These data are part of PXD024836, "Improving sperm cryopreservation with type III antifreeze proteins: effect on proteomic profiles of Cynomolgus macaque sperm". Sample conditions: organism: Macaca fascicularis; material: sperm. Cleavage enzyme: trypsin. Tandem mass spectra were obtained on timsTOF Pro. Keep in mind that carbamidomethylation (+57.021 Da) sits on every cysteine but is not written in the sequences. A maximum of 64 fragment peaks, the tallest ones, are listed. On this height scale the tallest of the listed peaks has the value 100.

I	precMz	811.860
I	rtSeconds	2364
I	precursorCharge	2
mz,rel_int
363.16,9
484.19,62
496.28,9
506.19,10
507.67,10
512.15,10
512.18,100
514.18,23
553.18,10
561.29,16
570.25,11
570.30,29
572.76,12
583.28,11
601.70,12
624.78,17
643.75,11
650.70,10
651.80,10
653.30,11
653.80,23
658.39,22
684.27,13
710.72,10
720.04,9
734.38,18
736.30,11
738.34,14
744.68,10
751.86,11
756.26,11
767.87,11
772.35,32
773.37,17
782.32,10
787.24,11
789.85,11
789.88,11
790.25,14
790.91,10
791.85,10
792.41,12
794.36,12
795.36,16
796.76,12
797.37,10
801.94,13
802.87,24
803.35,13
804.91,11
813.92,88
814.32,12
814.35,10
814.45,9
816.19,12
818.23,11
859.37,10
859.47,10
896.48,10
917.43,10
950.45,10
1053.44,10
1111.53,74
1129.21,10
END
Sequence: MADGHPLESDTFFR (50%); another sequence or form (50%)
Precursor neutral mass: 1621.705 Da
Fragment ions:
  484.19 a5
  512.18 b5
  570.30 y4
  653.30 y11²⁺
  772.35 y6
  802.87 parent-H2O²⁺
  803.35 parent-NH3²⁺
  1053.44 b10
  1111.53 y9